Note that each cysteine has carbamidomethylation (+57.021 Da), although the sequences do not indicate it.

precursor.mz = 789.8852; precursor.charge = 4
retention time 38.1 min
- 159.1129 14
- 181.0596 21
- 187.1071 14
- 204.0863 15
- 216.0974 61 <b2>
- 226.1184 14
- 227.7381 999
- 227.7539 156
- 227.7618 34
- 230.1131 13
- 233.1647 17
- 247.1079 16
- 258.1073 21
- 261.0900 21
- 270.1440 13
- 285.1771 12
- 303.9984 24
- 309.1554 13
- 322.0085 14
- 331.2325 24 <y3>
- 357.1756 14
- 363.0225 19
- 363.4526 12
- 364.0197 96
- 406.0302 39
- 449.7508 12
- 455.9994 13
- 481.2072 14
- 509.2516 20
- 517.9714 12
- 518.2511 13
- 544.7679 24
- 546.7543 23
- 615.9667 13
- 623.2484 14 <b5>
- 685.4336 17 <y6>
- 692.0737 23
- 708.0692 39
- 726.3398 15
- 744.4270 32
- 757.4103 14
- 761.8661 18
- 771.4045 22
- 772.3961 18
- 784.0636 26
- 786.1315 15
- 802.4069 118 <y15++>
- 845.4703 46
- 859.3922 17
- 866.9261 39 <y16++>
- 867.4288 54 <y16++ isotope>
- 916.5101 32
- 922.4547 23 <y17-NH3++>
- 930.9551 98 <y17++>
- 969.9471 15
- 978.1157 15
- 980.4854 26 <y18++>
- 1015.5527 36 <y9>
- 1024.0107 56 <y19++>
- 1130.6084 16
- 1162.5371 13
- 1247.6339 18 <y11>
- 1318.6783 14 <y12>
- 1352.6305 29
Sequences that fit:
1. SQMEFSISSLSVQEPSTATMTNDTRPLAK (prob. 90%)
Monoisotopic mass: 3155.5115 Da; Mass error: +0.1 ppm; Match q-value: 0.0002; Residues the ladder does not order: S1-Q2, M3-F5, S6-L10, P15-T17, T19-M20, T21-D23, T24-P26, L27-K29
Probably mixed in: IGQGASGTVYTAMDVATGQEVAIK/3 at m/z 789.73, with y7 744.43, y8 845.47, y9 916.51, y11 1130.61

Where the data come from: Digest: trypsin. Precursor fragmentation: HCD.